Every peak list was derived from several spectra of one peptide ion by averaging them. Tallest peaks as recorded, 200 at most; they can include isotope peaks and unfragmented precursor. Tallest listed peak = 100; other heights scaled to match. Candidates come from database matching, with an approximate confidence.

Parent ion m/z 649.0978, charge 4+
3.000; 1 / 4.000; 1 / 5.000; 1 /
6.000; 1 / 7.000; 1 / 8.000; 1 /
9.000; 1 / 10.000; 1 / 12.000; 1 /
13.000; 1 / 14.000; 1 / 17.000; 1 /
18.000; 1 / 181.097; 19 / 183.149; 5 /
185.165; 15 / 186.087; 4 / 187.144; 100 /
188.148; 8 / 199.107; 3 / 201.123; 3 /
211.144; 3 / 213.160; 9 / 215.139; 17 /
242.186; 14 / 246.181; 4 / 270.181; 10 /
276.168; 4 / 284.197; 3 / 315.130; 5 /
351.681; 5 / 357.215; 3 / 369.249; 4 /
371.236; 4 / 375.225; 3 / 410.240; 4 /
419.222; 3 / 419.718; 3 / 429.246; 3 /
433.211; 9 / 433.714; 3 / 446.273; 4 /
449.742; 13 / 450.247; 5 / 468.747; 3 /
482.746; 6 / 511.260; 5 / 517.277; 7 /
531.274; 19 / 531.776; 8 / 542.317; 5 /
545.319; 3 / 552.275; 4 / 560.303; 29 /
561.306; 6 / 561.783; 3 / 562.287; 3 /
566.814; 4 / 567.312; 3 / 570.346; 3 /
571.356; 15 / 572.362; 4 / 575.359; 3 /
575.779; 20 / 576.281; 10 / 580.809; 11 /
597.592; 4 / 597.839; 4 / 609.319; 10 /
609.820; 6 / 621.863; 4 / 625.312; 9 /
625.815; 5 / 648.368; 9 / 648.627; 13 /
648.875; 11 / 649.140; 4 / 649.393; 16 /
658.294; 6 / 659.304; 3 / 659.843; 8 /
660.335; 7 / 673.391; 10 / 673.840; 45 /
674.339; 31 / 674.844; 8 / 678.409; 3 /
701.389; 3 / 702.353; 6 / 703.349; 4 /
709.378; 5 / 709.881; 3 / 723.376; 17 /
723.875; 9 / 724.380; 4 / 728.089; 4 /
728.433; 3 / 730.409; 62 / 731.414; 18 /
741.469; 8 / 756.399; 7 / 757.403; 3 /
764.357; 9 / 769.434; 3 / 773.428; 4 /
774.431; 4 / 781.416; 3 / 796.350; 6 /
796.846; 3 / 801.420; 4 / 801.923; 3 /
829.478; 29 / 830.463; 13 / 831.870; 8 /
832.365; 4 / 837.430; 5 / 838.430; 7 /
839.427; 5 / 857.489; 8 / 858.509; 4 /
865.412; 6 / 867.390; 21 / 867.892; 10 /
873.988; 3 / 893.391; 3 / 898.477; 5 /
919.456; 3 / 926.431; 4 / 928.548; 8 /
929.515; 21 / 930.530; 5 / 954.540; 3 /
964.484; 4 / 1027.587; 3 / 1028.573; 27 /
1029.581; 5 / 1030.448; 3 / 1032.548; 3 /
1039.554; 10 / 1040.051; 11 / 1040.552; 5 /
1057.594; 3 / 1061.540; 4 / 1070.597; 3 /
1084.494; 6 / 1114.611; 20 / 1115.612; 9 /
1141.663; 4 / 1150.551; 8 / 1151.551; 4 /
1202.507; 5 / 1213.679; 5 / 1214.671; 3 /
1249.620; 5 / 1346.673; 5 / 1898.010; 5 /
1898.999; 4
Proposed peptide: TIPVPM[+57.0215]VVGHEYVGEVVGIGQEVK [low] or TIPVPMVVGH[+57.0215]EYVGEVVGIGQEVK [very low]
Source protein: L-threonine 3-dehydrogenase (tdh, P07913) | Protein positions: 54-77
Peak identities, taking the likeliest candidate: a2 = 187.14 | y7 = 730.41 | y5 = 560.30 | y8 = 829.48 | y11 = 1114.61 | y7 iso1 = 731.41 | b2 = 215.14 | b11 2+ = 609.32 | int. VGI = 270.18 | y6 = 673.39 | y11 iso1 = 1115.61 | a2 iso1 = 188.15 | y9 = 928.55 | y5 iso1 = 561.31 | b11 2+ iso1 = 609.82 | y12 = 1213.68 | y18 = 1898.01 | int. GQE = 315.13 | y18 iso1 = 1899.00 | y2 = 246.18 | int. VVGI = 369.25 | b10-H2O = 1070.60 | y3 = 375.23 | y10 = 1057.59 | a3 = 284.20 | y12 iso1 = 1214.67 | y3-H2O = 357.22

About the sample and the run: The sample comes from Escherichia coli. Fragmentation type: HCD.